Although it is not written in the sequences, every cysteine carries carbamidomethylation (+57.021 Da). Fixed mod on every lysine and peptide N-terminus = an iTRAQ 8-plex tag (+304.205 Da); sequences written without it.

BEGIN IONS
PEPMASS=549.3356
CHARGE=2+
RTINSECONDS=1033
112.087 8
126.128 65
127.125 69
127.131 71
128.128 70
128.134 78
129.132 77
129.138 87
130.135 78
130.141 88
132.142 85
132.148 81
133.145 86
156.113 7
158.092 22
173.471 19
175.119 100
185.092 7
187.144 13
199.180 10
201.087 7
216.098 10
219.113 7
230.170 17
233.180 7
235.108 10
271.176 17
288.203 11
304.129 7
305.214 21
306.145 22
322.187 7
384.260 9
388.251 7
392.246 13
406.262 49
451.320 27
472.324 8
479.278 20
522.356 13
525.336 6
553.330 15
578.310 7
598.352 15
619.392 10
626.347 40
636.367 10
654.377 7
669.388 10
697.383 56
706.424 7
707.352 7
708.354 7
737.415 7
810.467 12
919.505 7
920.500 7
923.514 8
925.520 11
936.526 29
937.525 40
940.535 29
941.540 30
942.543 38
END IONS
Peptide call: SSFALLR
Match probability: 99%
Modifications: only the fixed ones | Chemical formula: C43[13C]7H84N13[15N]O13 | Matched intensity: 21% | Bonds covered: 6 of 6 | Source protein: 5'-3' exoribonuclease 1 (XRN1, P22147) | Species: Saccharomyces cerevisiae
Peak annotations: immonium R-NH3 112.087; y1-NH3 158.092; y1 175.119; y2-NH3 271.176; y2 288.203; whole tag 305.214; y3-NH3 384.260; b1 392.246; y4 472.324; b2 479.278; a3 598.352; y5 619.392; b3 626.347; a4 669.388; b4 697.383; y6 706.424; b5 810.467

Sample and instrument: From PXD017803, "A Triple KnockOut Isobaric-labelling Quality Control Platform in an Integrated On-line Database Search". The sample was sourced from Saccharomyces cerevisiae. The protease used was trypsin. For these spectra the fragmentation method was HCD.